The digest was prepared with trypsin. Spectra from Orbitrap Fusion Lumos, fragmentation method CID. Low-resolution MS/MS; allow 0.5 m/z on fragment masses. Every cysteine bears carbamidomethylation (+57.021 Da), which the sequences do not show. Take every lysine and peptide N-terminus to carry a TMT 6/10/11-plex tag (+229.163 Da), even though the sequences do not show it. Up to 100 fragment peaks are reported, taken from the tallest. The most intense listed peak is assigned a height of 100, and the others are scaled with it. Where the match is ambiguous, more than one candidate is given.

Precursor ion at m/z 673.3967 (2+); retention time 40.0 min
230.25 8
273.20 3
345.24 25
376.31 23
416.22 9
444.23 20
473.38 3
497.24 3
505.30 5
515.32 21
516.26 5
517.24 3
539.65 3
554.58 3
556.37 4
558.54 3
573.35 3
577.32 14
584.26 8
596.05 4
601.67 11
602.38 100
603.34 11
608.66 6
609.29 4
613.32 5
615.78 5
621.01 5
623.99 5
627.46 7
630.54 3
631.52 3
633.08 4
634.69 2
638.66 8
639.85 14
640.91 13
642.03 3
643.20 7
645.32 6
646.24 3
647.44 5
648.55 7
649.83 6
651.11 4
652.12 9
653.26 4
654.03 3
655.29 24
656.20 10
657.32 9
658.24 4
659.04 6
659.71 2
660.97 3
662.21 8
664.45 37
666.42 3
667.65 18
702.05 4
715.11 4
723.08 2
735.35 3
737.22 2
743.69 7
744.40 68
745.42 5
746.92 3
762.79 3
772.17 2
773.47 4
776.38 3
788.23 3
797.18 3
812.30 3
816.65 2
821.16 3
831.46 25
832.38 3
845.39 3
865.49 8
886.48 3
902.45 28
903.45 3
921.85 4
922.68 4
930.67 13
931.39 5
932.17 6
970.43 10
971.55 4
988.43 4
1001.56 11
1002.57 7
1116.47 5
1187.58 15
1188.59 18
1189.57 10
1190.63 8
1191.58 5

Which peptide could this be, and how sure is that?
1) DVASAAPEK | 99%

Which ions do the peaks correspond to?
{"b1": 345.24, "y1": 376.31, "a2": 416.22, "b2": 444.23, "b3-H2O": 497.24, "y2": 505.30, "b3": 515.32, "b3 13C": 516.26, "y3": 602.38, "y3 13C": 603.34, "a5": 645.32, "b5-H2O or y4-H2O": 655.29, "parent-H2O++": 664.45, "y5": 744.40, "y5 13C": 745.42, "y6": 831.46, "y6 13C": 832.38, "y7": 902.45, "y7 13C": 903.45, "b8": 970.43, "b8 13C": 971.55, "y8": 1001.56, "y8 13C": 1002.57}

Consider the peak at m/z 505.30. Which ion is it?
m/z 505.30 is labelled y2, which refers to the last 2 residues (EK), charge 1+.

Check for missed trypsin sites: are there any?
The peptide contains none.